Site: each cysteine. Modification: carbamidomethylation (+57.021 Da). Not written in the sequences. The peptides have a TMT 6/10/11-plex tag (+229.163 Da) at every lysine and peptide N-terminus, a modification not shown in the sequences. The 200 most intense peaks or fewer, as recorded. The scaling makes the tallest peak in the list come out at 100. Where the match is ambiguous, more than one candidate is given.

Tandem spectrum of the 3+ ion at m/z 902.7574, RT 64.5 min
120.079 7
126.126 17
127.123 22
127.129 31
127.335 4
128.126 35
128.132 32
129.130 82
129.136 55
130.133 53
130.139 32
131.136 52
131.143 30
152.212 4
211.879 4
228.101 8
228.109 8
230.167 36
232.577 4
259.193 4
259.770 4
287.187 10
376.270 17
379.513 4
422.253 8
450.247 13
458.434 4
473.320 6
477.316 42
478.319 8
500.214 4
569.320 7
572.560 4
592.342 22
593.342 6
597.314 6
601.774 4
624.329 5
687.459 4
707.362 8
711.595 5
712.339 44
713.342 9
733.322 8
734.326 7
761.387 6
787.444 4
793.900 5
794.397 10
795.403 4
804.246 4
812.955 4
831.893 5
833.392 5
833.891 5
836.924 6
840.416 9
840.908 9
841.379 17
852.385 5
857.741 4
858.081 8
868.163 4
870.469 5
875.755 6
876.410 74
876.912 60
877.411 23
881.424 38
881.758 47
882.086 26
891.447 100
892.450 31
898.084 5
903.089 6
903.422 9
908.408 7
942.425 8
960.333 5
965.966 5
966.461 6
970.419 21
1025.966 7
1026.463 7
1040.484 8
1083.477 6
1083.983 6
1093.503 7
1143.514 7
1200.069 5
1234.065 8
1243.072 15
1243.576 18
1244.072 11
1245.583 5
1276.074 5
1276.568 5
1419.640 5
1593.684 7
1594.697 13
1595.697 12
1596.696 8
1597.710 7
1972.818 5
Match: GYFDEEM(ox)NRILSDPSDDTK
Estimated confidence: 0.99
Explained intensity: 65% | Cleavages seen: 13 of 18 | Source protein: Plectin (Plec, Q9QXS1) | Position in protein: 2977-2995 | Organism: Mus musculus | Order not fixed by the main ion series: M7-L11, S12-D13
Explained peaks: 376.270 (y1); 477.316 (y2); 592.342 (y3); 707.362 (y4); 794.397 (y5); 891.447 (y6); 1093.503 (y8); 287.187 (b1); 450.247 (b2); 597.314 (b3); 712.339 (b4); 841.379 (b5); 970.419 (b6); 908.408 (b13++); 259.193 (a1); 422.253 (a2); 569.320 (a3); 942.425 (a6); 881.424 (p-CH4SO+++); 120.079 (F immonium); 230.167 (cleaved tag); 126.126 (reporter); 127.123 (reporter); 127.129 (reporter); 128.126 (reporter); 128.132 (reporter); 129.130 (reporter); 129.136 (reporter); 130.133 (reporter); 130.139 (reporter); 131.136 (reporter); 131.143 (reporter); 478.319 (y2 isotope); 593.342 (y3 isotope); 713.342 (b4 isotope); 795.403 (y5 isotope); 881.758 (p-CH4SO+++ isotope); 882.086 (p-CH4SO+++ 2nd isotope); 892.450 (y6 isotope)

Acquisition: Source species: Mus musculus. Striatal proteins digested on S-Trap with trypsin/LysC, TMT 11-plex labelled, pooled, high-pH reversed-phase fractionated into 24 fractions; nanoLC on C18 with Orbitrap Exploris 240 plus FAIMS Pro (CV -45/-60), HCD MS/MS. Sample details: run type: fraction series; material: striatum; mixed conditions: vehicle + L-dopa and sitagliptin + L-dopa; fraction: fraction 11. Protein cleavage by trypsin. Precursors were fragmented using HCD; instrument: Orbitrap Exploris 240.